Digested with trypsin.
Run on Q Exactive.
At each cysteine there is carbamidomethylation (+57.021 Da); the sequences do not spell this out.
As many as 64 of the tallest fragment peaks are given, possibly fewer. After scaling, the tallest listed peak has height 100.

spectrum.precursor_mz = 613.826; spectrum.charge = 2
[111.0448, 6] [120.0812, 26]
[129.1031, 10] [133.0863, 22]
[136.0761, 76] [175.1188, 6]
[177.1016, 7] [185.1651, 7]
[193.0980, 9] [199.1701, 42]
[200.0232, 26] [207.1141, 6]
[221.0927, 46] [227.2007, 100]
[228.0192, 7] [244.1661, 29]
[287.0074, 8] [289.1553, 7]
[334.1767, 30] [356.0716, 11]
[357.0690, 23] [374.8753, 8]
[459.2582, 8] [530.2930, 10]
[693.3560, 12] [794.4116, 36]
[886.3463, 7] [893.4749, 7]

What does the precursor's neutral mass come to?
M = (m/z − 1.00728) × 2 = 1225.637 Da.

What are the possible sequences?
YGLVTYATNPK
Estimated confidence: confident, 99%

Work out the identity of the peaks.
129.1031 is y1-H2O, 136.0761 is Imm-Y, 193.0980 is a2, 221.0927 is b2, 244.1661 is y2, 334.1767 is b3, 459.2582 is y4, 530.2930 is y5, 693.3560 is y6, 794.4116 is y7, 893.4749 is y8

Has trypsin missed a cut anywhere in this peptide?
Count: 0.

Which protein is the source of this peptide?
Complement factor B (CFB, A0A8C0RS56), residues 339 to 349.

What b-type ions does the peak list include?
b2 and b3.